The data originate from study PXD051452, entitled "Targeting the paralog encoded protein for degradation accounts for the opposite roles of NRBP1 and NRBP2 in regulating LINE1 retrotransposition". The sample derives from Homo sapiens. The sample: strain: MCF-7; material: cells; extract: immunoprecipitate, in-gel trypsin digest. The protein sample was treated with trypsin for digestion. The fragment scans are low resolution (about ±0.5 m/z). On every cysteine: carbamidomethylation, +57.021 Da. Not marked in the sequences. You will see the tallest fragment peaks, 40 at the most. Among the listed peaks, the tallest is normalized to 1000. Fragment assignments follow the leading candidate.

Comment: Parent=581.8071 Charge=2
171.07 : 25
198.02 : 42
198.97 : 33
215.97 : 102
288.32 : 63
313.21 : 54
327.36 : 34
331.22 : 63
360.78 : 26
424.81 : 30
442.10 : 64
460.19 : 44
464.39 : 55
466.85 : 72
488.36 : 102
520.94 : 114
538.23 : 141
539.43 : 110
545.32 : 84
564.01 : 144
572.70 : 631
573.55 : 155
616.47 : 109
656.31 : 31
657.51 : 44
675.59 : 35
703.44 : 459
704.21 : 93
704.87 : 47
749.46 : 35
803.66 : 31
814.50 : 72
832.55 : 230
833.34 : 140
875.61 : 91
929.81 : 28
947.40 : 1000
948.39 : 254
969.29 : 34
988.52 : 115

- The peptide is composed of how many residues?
  A total of 10 residues.

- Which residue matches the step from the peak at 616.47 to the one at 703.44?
  The gap amounts to 86.97; the matching residue is serine (S) at residue mass 87.03.

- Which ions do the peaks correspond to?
  288.32 -> y2; 488.36 -> y4; 616.47 -> y5; 703.44 -> y6; 832.55 -> y7; 947.40 -> y8; 538.23 -> y9^2; 215.97 -> b2; 331.22 -> b3; 460.19 -> b4; 675.59 -> b6; 875.61 -> b8; 988.52 -> b9; 814.50 -> y7-H2O; 198.02 -> b2-H2O; 313.21 -> b3-H2O; 442.10 -> b4-H2O; 657.51 -> b6-H2O; 572.70 -> prec-H2O^2; 948.39 -> y8 M+1

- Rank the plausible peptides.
  SKDESQSLLR
Confidence in the match: high, 99%

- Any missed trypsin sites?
  No cut occurred after K2, so the count is 1.

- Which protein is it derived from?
  Zinc finger transcription factor Trps1 (TRPS1, Q9UHF7), residues 878 to 887.

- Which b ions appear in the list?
  b2, b3, b4, b6, b8 and b9.